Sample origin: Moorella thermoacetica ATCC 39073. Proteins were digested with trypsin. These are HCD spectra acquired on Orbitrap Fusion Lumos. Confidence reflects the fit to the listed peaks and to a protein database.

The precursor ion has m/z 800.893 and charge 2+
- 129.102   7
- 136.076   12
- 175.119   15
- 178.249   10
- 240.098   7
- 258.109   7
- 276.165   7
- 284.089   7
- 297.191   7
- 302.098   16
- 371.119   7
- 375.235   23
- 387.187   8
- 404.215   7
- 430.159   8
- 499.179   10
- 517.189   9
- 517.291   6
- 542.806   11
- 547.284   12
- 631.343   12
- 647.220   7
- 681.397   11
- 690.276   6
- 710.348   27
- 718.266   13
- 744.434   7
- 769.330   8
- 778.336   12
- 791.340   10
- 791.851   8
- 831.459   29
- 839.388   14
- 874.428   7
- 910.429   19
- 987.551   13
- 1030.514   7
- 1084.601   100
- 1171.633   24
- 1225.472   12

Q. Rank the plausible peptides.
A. DGEQSPGVSLNIQEK, probability 0.99

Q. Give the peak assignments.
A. 1084.601 (y10) | 831.459 (y7) | 1171.633 (y11) | 302.098 (b3) | 987.551 (y9) | 631.343 (y5) | 542.806 (y10++) | 499.179 (b5-H2O) | 517.189 (b5) | 430.159 (b4) | 387.187 (y3-NH3) | 404.215 (y3) | 744.434 (y6) | 258.109 (internal-EQ) | 129.102 (y1-H2O) | 240.098 (internal-EQ-H2O) | 284.089 (b3-H2O)